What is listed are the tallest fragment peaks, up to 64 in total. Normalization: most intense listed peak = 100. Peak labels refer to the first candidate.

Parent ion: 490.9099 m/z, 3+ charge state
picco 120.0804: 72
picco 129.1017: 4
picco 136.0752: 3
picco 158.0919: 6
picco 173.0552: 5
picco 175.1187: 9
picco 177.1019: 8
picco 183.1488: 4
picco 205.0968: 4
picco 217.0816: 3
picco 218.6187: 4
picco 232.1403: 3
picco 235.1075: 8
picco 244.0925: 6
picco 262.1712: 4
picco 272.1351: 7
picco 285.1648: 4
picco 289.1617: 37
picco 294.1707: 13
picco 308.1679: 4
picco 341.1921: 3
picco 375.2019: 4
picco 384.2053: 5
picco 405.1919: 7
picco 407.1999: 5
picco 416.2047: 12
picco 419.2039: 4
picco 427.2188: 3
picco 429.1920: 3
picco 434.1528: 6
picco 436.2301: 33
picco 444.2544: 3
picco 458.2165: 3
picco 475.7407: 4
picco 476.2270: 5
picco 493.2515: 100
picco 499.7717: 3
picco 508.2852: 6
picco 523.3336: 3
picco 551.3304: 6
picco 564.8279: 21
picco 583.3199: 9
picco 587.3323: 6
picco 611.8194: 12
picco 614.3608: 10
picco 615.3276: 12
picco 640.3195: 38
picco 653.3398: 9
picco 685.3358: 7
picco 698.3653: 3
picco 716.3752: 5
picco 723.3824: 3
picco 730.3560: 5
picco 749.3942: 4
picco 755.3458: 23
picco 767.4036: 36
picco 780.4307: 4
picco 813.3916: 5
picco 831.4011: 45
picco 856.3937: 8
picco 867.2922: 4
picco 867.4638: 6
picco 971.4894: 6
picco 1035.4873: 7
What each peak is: 175.1187 [y1 +R], 232.1403 [y2 +G], 289.1617 [y3 +G], 436.2301 [y4 +F], 218.6187 [y4++], 493.2515 [y5 +G], 640.3195 [y6 +F], 755.3458 [y7 +D], 856.3937 [y8 +T], 611.8194 [y11++ +RPL], 685.3358 [y12++ +M[Oxidation]], 405.1919 [b3 +TM[Oxidation]R], 615.3276 [b5 +PL], 308.1679 [b5++], 716.3752 [b6 +T], 831.4011 [b7 +D], 416.2047 [b7++], 1035.4873 [b9 +FG], 158.0919 [y1-NH3], 272.1351 [y3-NH3], 419.2039 [y4-NH3], 476.2270 [y5-NH3], 653.3398 [y12-CH4SO++], 341.1921 [b3-CH4SO], 551.3304 [b5-CH4SO], 698.3653 [b6-H2O], 767.4036 [b7-CH4SO], 813.3916 [b7-H2O], 407.1999 [b7-H2O++], 971.4894 [b9-CH4SO], 587.3323 [a5], 177.1019 [internal FG-CO], 205.0968 [internal FG], 217.0816 [internal TD], 427.2188 [internal PLTD], 120.0804 [immonium F]
Plausible peptides: {"TM[Oxidation]RPLTDFGFGGR": "99%"}
Calculated mass: 1469.7085 Da
Precursor error: -0.5 ppm
Bonds covered: 11 of 12
Source protein: Protein TRIGALACTOSYLDIACYLGLYCEROL 2 (KIW84_055277, A0A9D4WXR6)
Species: Pisum sativum
Residues whose order the peaks leave open: P4-L5

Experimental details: Taxon: Lathyrus oleraceus. Sample conditions: material: chloroplast membrane fraction; extract: sucrose gradient membrane fraction, in-gel tryptic digest. The digesting enzyme was trypsin. Analysis was carried out on Orbitrap Eclipse.